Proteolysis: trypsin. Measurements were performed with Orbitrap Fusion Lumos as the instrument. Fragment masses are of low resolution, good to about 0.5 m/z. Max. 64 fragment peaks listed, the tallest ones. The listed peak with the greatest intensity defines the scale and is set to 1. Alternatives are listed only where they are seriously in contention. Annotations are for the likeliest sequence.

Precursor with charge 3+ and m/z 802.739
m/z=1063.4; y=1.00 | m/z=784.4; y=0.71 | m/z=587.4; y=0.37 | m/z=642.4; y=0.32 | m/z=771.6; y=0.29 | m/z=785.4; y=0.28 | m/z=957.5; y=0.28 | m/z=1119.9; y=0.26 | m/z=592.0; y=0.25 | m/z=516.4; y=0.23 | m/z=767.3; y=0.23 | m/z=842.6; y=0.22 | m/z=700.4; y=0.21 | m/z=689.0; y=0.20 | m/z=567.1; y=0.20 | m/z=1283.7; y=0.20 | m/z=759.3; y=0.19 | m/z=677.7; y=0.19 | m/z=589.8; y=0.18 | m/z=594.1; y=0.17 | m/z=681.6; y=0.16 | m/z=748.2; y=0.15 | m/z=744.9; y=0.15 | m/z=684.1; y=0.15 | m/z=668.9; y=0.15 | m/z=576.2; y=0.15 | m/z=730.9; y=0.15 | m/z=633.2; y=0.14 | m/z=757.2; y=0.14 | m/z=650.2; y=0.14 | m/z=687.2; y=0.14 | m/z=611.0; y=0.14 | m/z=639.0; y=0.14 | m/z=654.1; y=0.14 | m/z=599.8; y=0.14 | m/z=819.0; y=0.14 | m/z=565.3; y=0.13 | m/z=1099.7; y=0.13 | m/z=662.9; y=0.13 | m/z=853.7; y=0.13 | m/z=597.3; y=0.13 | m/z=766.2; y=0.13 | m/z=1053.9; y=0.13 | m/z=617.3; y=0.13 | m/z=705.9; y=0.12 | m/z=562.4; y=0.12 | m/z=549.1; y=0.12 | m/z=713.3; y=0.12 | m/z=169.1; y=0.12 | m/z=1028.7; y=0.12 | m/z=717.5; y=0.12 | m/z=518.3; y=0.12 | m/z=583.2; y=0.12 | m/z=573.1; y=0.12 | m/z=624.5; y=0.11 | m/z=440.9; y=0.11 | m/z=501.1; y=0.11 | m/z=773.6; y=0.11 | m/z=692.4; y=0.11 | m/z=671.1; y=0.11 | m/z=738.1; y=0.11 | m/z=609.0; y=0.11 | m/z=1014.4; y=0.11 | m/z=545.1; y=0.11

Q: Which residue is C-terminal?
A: Arginine, i.e. R.

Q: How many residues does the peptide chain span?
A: It has 25 residues.

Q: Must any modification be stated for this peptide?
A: Nope.

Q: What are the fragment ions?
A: 516.4 is y5, 587.4 is y6, 700.4 is y7, 771.6 is y8, 842.6 is y9, 1028.7 is y11, 1099.7 is y12, 1063.4 is y22²⁺, 1119.9 is y23²⁺, 169.1 is b2, 957.5 is y10 or y20²⁺

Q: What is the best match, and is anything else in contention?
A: APLPDDVRADAADAADAALAGLNGR (confident)

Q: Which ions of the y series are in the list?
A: y5, y6, y7, y8, y9, y11, y12, y22 and y23.

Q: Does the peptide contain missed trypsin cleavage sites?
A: The chain stayed uncut after R8, which makes 1.